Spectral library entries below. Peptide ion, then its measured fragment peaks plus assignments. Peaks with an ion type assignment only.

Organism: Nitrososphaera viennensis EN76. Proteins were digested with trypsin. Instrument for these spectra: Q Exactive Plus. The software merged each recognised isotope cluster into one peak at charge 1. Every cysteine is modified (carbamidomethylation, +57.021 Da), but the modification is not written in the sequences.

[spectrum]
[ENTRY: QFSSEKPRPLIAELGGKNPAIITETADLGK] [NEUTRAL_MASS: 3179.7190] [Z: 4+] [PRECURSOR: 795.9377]
228.134  6 "int LGG"
248.139  24 "a2+"
258.123  4 "b2-H2O+"
259.107  3 "b2-NH3+"
276.135  14 "b2+"
282.182  16 "int PAI"
283.140  2 "int NPA"
317.217  21 "y3+"
363.166  3 "b3+"
395.266  2 "int PLIA"
396.223  2 "int NPAI"
432.245  6 "y4+"
503.280  7 "y5+"
561.231  2 "b5-H2O+"
604.328  22 "y6+"
733.376  28 "y7+"
733.887  10 "b13-NH3++"
834.419  86 "y8+"
855.965  11 "b16++"
947.505  100 "y9+"
960.501  3 "b8+"
1052.568  3 "b20-NH3++"
1060.591  65 "y10+"
1131.629  12 "y11+"
1228.681  66 "y12+"
1342.717  10 "y13+"
1579.842  6 "b14-NH3+"
1635.878  3 "b15-H2O+"
1692.896  9 "b16-H2O+"
1821.997  13 "b17-NH3+"
1839.009  20 "b17+"
1935.050  22 "b18-H2O+"
1953.052  20 "b18+"
2033.099  3 "b19-NH3+"
2104.112  12 "b20-NH3+"
2217.202  9 "b21-NH3+"
2234.221  7 "b21+"
Estimated probability: 99%

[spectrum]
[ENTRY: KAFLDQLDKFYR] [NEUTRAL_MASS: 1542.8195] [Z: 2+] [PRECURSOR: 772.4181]
120.081  6 "imm. F"
136.075  9 "imm. Y"
175.119  15 "y1+"
347.206  4 "b3+"
460.292  7 "b4+"
613.346  32 "y4+"
672.858  6 "y10++"
728.379  6 "y5+"
763.897  5 "p-NH3++"
841.450  13 "y6+"
969.515  15 "y7+"
1084.536  52 "y8+"
1197.635  23 "y9+"
1543.825  100 "p+"
Estimated probability: 99%

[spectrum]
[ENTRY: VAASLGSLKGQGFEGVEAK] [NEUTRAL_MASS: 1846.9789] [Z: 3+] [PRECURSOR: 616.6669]
129.102  78 "y1-H2O+"
130.087  3 "y1-NH3+"
143.118  61 "a2+"
147.113  15 "y1+"
159.077  3 "int AS"
171.113  100 "b2+"
201.124  5 "y2-NH3+"
218.149  28 "y2+"
240.134  7 "int SLG-H2O"
242.150  11 "b3+"
258.145  4 "int SLG"
311.171  9 "b4-H2O+"
329.182  18 "b4+"
347.192  11 "y3+"
427.265  4 "int LKGQ"
503.283  13 "y5+"
575.302  4 "y11++"
632.334  5 "y6+"
675.351  4 "y13++"
703.870  19 "y14++"
760.416  5 "y15++"
803.922  13 "y16++"
836.409  3 "y8+"
1021.499  64 "y10+"
1149.589  6 "y11+"
1402.728  4 "b15+"
1677.880  16 "y17+"
1748.916  29 "y18+"
Estimated probability: 99%